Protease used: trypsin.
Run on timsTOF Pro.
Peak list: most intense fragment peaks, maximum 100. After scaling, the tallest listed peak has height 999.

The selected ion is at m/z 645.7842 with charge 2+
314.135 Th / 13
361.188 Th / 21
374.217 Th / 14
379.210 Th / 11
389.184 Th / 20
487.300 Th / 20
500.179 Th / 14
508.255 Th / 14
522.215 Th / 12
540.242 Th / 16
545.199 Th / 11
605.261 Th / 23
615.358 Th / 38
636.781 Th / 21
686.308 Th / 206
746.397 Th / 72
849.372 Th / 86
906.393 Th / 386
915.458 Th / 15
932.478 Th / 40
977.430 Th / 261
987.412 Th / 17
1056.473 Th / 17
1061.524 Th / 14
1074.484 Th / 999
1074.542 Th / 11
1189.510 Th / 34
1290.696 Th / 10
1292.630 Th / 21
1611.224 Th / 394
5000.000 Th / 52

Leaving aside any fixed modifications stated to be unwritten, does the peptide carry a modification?
Yes. What should be reported: carbamidomethylation on C8.

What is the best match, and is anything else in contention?
TDPAGYFC[Carbamidomethyl]GFR, 99%

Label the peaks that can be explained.
1074.484 → y9
906.393 → y7
977.430 → y8
686.308 → y5
849.372 → y6
1189.510 → y10
605.261 → b6
636.781 → p-H2O++
389.184 → internal PAGY
314.135 → b3
522.215 → y4-NH3
379.210 → y3

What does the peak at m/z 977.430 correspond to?
At m/z 977.430: y8, corresponding to the last 8 residues (AGYFCGFR), charge 1+.

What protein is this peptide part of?
Proteasome subunit alpha type (EDS130_LOCUS9534, A0A813ZCM5, Adineta ricciae), residues 154 to 164; it is shared, with other genes numbering 11.